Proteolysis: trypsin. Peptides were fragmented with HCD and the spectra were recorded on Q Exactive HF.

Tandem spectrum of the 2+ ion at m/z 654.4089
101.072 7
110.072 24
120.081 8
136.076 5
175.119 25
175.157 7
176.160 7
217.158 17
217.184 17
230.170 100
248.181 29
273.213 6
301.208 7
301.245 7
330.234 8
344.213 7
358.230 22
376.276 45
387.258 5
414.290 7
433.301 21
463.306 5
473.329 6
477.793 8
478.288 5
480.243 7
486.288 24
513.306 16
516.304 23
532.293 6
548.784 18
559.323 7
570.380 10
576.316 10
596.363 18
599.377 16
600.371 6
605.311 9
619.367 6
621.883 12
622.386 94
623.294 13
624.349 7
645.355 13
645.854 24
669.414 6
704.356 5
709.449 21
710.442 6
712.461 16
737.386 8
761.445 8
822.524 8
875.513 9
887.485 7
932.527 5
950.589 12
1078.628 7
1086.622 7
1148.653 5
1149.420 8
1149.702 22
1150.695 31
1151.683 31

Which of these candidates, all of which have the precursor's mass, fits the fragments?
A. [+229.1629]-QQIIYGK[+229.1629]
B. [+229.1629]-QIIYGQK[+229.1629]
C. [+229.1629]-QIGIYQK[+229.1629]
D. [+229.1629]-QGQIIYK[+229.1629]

A, namely [+229.1629]-QQIIYGK[+229.1629].

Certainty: 99%
Labelled peaks: [(376.28, "y1+"), (433.30, "y2+"), (596.36, "y3+"), (709.45, "y4+"), (822.52, "y5+"), (950.59, "y6+"), (358.23, "b1+"), (486.29, "b2+"), (599.38, "b3+"), (712.46, "b4+"), (875.51, "b5+"), (932.53, "b6+"), (330.23, "a1+"), (101.07, "Q immonium"), (136.08, "Y immonium"), (230.17, "cleaved tag")]